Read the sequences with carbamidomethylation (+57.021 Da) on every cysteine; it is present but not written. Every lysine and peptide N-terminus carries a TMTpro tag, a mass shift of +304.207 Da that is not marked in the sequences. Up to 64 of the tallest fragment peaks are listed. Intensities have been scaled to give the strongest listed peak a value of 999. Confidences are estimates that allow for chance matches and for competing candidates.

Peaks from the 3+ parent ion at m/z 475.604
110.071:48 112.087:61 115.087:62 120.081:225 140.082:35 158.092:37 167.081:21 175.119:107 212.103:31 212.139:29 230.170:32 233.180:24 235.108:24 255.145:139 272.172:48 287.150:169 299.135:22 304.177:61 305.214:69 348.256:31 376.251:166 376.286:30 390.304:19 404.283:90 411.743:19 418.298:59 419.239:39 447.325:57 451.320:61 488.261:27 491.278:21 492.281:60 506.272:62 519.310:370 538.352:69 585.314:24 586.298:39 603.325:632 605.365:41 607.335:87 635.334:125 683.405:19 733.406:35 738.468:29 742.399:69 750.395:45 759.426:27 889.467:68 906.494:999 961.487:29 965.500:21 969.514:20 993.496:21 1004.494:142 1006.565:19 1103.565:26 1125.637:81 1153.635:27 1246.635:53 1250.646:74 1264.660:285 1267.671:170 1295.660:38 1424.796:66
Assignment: VDFRPSFPR
Probability: 0.99
Modifications: only the fixed ones | Molecular formula: C60[13C]7H102N16[15N]2O16 | Bond coverage: 8 of 8 | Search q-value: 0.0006 | Source protein: Sortilin-related VPS10 domain containing receptor 2 (Sorcs2, D3ZW09) | Residues: 644-652 | Order not shown by the fragments: none
Ion assignments:
- immonium R-NH3, 112.087
- immonium F, 120.081
- y1-NH3, 158.092
- y1, 175.119
- int(SF), 235.108
- y2-NH3, 255.145
- y2, 272.172
- int(FR), 304.177
- intact tag, 305.214
- a1, 376.286
- b1, 404.283
- b4^2+, 411.743
- y3, 419.239
- y4-H2O, 488.261
- y4, 506.272
- b2, 519.310
- y5-H2O, 585.314
- y5-NH3, 586.298
- y5, 603.325
- y6-NH3, 742.399
- y6, 759.426
- y7-NH3, 889.467
- y7, 906.494
- y8-NH3, 1004.494
- b6, 1006.565
- a7, 1125.637
- b7, 1153.635
- precursor, 1424.796

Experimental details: Derived from Rattus norvegicus. Conditions of this sample: material: hippocampus; time: aged (70 weeks old at start); tmt mix: ethanol gavage and water gavage rats; fraction: 12. Protease: trypsin. Acquisition was done on Q Exactive HF.